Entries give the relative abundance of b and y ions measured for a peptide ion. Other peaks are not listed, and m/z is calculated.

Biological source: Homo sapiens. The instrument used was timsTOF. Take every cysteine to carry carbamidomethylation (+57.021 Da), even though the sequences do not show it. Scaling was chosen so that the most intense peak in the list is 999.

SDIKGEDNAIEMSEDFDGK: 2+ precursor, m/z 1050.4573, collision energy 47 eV
444.245 541 b4
466.230 934 y4
501.267 681 b5
710.299 177 y6
745.336 523 b7
859.379 355 b8
928.372 458 y8
1043.500 579 b10
1057.414 999 y9
1170.498 345 y10

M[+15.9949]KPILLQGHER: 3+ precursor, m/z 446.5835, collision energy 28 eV
276.138 228 b2
304.162 135 y2
313.654 188 y5++
370.196 198 y6++
426.738 258 y7++
441.220 190 y3
486.274 140 b4
498.242 999 y4
531.806 323 y9++
595.854 183 y10++
599.359 285 b5
626.300 784 y5
712.443 88 b6
739.385 300 y6
852.469 160 y7
965.553 188 y8
1062.605 78 y9

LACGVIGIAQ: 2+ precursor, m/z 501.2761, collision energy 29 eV
388.219 178 y4
402.181 336 b4
501.249 557 b5
501.303 375 y5
614.333 317 b6
671.354 999 b7
784.439 288 b8
817.424 58 y8
855.476 303 b9

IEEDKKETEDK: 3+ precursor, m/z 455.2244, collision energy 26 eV
372.177 266 b3
375.187 637 y6++
391.182 508 y3
439.235 999 y7++
492.230 403 y4
496.748 572 y8++
551.767 701 b9++
561.270 564 y9++
615.298 564 b5
621.273 72 y5
625.791 822 y10++
749.368 644 y6
877.463 524 y7
992.490 330 y8

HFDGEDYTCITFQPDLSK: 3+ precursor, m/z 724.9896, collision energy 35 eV
285.135 187 b2
347.229 828 y3
400.162 487 b3
462.256 609 y4
468.245 585 y8++
559.309 999 y5
563.201 772 b9++
586.226 853 b5
670.267 828 b11++
687.367 512 y6
701.253 455 b6
834.436 317 y7
864.316 439 b7
935.483 788 y8
965.364 455 b8
1048.567 398 y9
1125.394 366 b9
1208.598 341 y10
1238.478 341 b10
1339.526 503 b11

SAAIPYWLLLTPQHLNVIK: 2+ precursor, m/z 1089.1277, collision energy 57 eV
230.114 999 b3
586.392 395 y5
723.451 834 y6
789.393 483 b7
851.510 637 y7
902.477 340 b8
948.562 702 y8
1015.561 538 b9
1049.610 483 y9
1162.694 362 y10
1275.778 604 y11